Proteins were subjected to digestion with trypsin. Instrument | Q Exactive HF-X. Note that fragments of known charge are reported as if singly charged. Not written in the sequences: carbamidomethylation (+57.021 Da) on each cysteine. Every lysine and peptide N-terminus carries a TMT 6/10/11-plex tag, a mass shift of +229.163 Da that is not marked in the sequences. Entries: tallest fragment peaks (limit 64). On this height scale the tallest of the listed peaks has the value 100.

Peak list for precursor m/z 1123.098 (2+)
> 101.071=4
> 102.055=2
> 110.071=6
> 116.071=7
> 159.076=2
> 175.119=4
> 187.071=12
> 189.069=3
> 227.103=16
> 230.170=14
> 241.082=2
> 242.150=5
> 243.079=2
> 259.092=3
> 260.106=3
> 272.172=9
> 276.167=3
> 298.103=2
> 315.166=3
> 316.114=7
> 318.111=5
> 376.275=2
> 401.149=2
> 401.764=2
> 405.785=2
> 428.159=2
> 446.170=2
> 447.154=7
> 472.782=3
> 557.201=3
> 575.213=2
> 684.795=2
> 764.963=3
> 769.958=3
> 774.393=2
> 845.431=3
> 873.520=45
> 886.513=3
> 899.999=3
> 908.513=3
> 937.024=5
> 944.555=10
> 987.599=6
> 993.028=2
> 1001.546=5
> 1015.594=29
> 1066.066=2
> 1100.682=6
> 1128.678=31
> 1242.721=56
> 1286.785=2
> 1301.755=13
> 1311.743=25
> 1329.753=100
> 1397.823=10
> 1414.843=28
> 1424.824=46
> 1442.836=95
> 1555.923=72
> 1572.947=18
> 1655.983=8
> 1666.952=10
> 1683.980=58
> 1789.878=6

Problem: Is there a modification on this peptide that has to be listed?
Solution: No, nothing to report.

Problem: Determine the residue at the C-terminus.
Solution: The residue is proline (P).

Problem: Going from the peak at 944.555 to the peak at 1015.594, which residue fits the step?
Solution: Gap of 71.039 observed, consistent with residue mass 71.037 for alanine (A).

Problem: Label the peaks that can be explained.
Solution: 116.071 y(1) +P | 873.520 b(4) | 944.555 b(5) +A | 1015.594 b(6) +A | 1128.678 b(7) +I | 1242.721 b(8) +N | 1329.753 b(9) +S | 1442.836 b(10) +L | 1555.923 b(11) +L | 1683.980 b(12) +Q | 227.103 y(2)-H2O | 1311.743 b(9)-H2O | 1424.824 b(10)-H2O | 769.958 b(11)-NH3(2+) | 1666.952 b(12)-NH3 | 987.599 a(6) | 1100.682 a(7) | 1301.755 a(9) | 1414.843 a(10) | 1655.983 a(12) | 159.076 int. DA-CO | 187.071 int. DA | 189.069 int. MG | 241.082 int. EE-H2O | 242.150 int. LQ | 259.092 int. EE | 260.106 int. QM | 298.103 int. GEE-H2O | 315.166 int. INS | 316.114 int. GEE | 318.111 int. MGE | 446.170 int. QMGE | 447.154 int. MGEE | 101.071 imm(Q) | 102.055 imm(E) | 230.170 intact tag

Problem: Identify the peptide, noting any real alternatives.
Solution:
1) GNKDAAINSLLQMGEEP (prob. 99%)

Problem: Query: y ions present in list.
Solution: y1.

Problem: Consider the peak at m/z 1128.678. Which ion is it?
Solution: What appears at m/z 1128.678 is b(7), namely the first 7 residues (GNKDAAI), charge 1+.